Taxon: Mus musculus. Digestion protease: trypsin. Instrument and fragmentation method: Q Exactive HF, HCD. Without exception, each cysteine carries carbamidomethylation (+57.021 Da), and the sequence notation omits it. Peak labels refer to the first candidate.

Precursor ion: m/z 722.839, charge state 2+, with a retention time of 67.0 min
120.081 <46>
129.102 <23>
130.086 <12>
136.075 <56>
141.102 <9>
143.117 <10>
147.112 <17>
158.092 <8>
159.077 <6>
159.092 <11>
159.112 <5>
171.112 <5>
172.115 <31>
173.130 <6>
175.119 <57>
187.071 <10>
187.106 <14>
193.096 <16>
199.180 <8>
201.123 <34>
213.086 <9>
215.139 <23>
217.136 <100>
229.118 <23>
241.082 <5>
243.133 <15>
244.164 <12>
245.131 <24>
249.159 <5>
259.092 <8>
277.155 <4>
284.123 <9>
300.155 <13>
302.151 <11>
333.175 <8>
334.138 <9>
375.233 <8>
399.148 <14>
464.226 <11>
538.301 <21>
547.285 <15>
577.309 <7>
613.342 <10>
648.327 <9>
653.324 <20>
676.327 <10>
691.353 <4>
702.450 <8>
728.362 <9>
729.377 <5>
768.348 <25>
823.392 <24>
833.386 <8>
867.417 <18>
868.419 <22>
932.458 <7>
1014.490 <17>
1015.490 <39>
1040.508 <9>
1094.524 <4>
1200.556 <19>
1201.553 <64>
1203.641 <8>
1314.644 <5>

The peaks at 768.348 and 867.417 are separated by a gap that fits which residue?
A difference of 99.069 is observed; it matches valine (V), residue mass 99.068.

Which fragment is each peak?
y1 +R (175.119), y3 +TV (375.233), y4 +Y (538.301), y5 +D (653.324), y6 +D (768.348), y7 +V (867.417), y8 +F (1014.490), y10 +GE (1200.556), b2 +ML (245.131), b3 +G (302.151), y1-NH3 (158.092), a2 (217.136), int(LG-CO) (143.117), int(GE-CO) (159.077), int(LG) (171.112), int(GE) (187.071), int(TV) (201.123), int(LGE) (300.155), int(GEF) (334.138), F immonium (120.081), Y immonium (136.075)

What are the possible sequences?
* MLGEFVDDYTVR	confident, 99%

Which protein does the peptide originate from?
26S proteasome non-ATPase regulatory subunit 14 (Psmd14, O35593), residues 57 to 68.